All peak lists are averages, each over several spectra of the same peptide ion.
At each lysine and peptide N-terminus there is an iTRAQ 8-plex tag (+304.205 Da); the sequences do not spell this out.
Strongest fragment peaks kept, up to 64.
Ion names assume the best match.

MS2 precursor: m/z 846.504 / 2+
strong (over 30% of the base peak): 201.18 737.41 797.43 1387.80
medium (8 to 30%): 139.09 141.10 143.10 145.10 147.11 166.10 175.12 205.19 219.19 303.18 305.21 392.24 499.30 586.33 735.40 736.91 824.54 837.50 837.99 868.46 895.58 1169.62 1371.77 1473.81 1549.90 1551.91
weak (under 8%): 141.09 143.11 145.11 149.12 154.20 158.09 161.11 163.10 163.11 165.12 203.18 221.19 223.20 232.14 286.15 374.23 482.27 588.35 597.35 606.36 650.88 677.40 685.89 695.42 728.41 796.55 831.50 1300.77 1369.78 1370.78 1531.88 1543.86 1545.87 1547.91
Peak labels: 158.09 (y_1-17), 175.12 (y_1), 232.14 (y_2), 286.15 (y_3-17), 303.18 (y_3), 305.21 (cleaved tag), 392.24 (b_1), 482.27 (y_5-17), 499.30 (y_5), 586.33 (y_6), 588.35 (b_6-18(2+)), 597.35 (b_6(2+)), 650.88 (y_10(2+)), 695.42 (b_8(2+)), 796.55 (a_2), 797.43 (y_8), 824.54 (b_2), 837.50 (precursor-18(2+)), 837.99 (precursor-17(2+)), 868.46 (y_9), 895.58 (b_3), 1300.77 (y_10)
Top candidate: SKAPNSPVAGR
Confidence in the match: very strong, 99%
Monoisotopic mass: 1690.9940 Da | Source protein: Phosphate acetyltransferase (pta, P0A9M8) | Species: Escherichia coli | Order not fixed by the main ion series: P4-N5, P7-V8

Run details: Species sampled: Escherichia coli. Fragmented by HCD.